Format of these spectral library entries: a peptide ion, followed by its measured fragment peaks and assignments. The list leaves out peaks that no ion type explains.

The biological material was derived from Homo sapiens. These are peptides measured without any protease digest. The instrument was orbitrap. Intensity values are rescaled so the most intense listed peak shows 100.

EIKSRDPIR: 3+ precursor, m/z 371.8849
- 84.045 = 9 "imm(E-18)"
- 84.081 = 16 "imm(K-17)"
- 86.097 = 23 "imm(L/I)"
- 102.056 = 9 "a1"
- 112.087 = 3 "imm(R-17)"
- 158.093 = 3 "y1-17"
- 175.120 = 31 "y1"
- 193.133 = 7 "y3^2"
- 215.139 = 17 "a2"
- 225.124 = 2 "b2-18"
- 288.203 = 5 "y2"
- 291.175 = 2 "y7^3"
- 328.697 = 4 "y5^2"
- 328.869 = 2 "y8^3"
- 359.167 = 13 "int(SRD)"
- 363.206 = 2 "y6-18^2"
- 367.245 = 3 "y3-18"
- 368.229 = 2 "y3-17"
- 385.256 = 89 "y3"
- 427.256 = 2 "y7-18^2"
- 487.263 = 19 "int(KSRD)"
- 492.802 = 7 "y8^2"
- 500.285 = 2 "y4"
- 596.353 = 10 "b5-18"
- 711.380 = 92 "b6-18"
- 743.417 = 87 "y6"
- 854.489 = 19 "y7-17"
- 871.512 = 100 "y7"
Estimated probability: 0.99

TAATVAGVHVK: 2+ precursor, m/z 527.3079
- 74.061 = 17 "a1"
- 84.081 = 7 "imm(K-17)"
- 110.072 = 14 "imm(H)"
- 129.103 = 11 "y1-18"
- 145.097 = 73 "a2"
- 147.113 = 7 "y1"
- 173.092 = 100 "b2"
- 173.128 = 7 "int(TV-28)"
- 183.113 = 5 "int(TV-18)"
- 201.124 = 16 "int(TV)"
- 226.120 = 6 "b3-18"
- 237.136 = 8 "int(VH)"
- 244.130 = 28 "b3"
- 246.182 = 6 "y2"
- 294.156 = 5 "int(GVH)"
- 317.182 = 12 "a4"
- 327.166 = 24 "b4-18"
- 345.177 = 10 "b4"
- 383.241 = 25 "y3"
- 426.233 = 10 "b5-18"
- 482.312 = 4 "y4"
- 518.298 = 5 "precursor-18^2"
- 539.331 = 38 "y5"
- 610.369 = 94 "y6"
- 709.436 = 42 "y7"
- 810.486 = 56 "y8"
- 881.521 = 85 "y9"
Estimated probability: 0.99

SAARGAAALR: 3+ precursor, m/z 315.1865
- 86.097 = 10 "imm(L/I)"
- 112.087 = 1 "imm(R-17)"
- 115.087 = 4 "int(AA-28)"
- 131.082 = 34 "a2"
- 143.082 = 2 "int(AA)"
- 159.077 = 8 "b2"
- 175.119 = 14 "y1"
- 228.146 = 1 "int(AR)"
- 271.177 = 2 "y2-17"
- 288.203 = 4 "y2"
- 299.181 = 1 "int(AAR)"
- 357.725 = 3 "y7^2"
- 359.241 = 7 "y3"
- 384.727 = 2 "y8-17^2"
- 430.278 = 6 "y4"
- 486.276 = 2 "a6"
- 514.277 = 2 "b6"
- 558.337 = 11 "y6"
- 697.405 = 6 "y7-17"
- 785.474 = 100 "y8"
- 856.515 = 62 "y9"
Estimated probability: 0.99

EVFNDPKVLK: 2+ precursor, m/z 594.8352
- 84.081 = 11 "imm(K-17)"
- 86.097 = 9 "imm(L/I)"
- 102.056 = 6 "a1"
- 120.081 = 60 "imm(F)"
- 129.103 = 14 "y1-18"
- 130.086 = 13 "y1-17"
- 147.113 = 21 "y1"
- 201.124 = 82 "a2"
- 211.108 = 11 "b2-18"
- 226.155 = 16 "int(PK)"
- 229.118 = 26 "b2"
- 230.077 = 2 "int(ND)"
- 260.197 = 12 "y2"
- 262.119 = 10 "int(FN)"
- 325.224 = 8 "int(PKV)"
- 341.181 = 2 "int(DPK)"
- 358.176 = 3 "b3-18"
- 359.265 = 8 "y3"
- 377.146 = 13 "int(FND)"
- 398.731 = 3 "y7-17^2"
- 438.308 = 11 "int(PKVL)"
- 440.251 = 3 "int(DPKV)"
- 584.414 = 73 "y5"
- 587.246 = 4 "b5-18"
- 681.435 = 3 "y6-18"
- 699.439 = 13 "y6"
- 796.463 = 7 "y7-17"
- 813.484 = 28 "y7"
- 911.462 = 7 "b8-18"
- 943.522 = 9 "y8-17"
- 960.548 = 100 "y8"
- 1042.552 = 3 "b9"
Estimated probability: 0.99

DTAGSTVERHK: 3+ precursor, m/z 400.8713
- 84.044 = 9 "imm(E-18)"
- 84.081 = 24 "imm(K-17)"
- 88.040 = 10 "a1"
- 102.056 = 5 "imm(E)"
- 110.072 = 8 "imm(H)"
- 129.066 = 14 "int(AG)"
- 129.102 = 25 "y1-18"
- 130.086 = 12 "y1-17"
- 145.098 = 6 "int(TA-28)"
- 147.113 = 12 "y1"
- 173.091 = 3 "int(TA)"
- 173.128 = 4 "int(TV-28)"
- 189.087 = 66 "a2"
- 198.087 = 5 "int(AGS-18)"
- 199.071 = 33 "b2-18"
- 201.123 = 10 "int(TV)"
- 216.097 = 5 "int(AGS)"
- 217.082 = 25 "b2"
- 270.108 = 7 "b3-18"
- 284.172 = 4 "y2"
- 376.216 = 9 "y6-18^2"
- 440.275 = 5 "y3"
- 551.307 = 3 "y4-18"
- 569.315 = 23 "y4"
- 650.376 = 3 "y5-18"
- 651.358 = 3 "y5-17"
- 668.383 = 33 "y5"
- 769.431 = 34 "y6"
- 838.449 = 17 "y7-18"
- 856.459 = 22 "y7"
- 895.474 = 37 "y8-18"
- 913.481 = 92 "y8"
- 966.516 = 34 "y9-18"
- 984.521 = 100 "y9"
Estimated probability: 0.99

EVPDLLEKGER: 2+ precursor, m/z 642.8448
- 175.119 = 3 "y1"
- 201.124 = 17 "a2"
- 211.108 = 1 "b2-18"
- 213.087 = 6 "int(PD)"
- 229.118 = 3 "b2"
- 326.172 = 4 "b3"
- 361.183 = 3 "y3"
- 439.255 = 1 "int(PDLL)"
- 489.278 = 5 "y4"
- 568.299 = 1 "int(PDLLE)"
- 618.321 = 8 "y5"
- 731.404 = 9 "y6"
- 844.492 = 15 "y7"
- 959.514 = 9 "y8"
- 1038.552 = 4 "y9-18"
- 1056.567 = 100 "y9"
- 1155.645 = 2 "y10"
Estimated probability: 0.99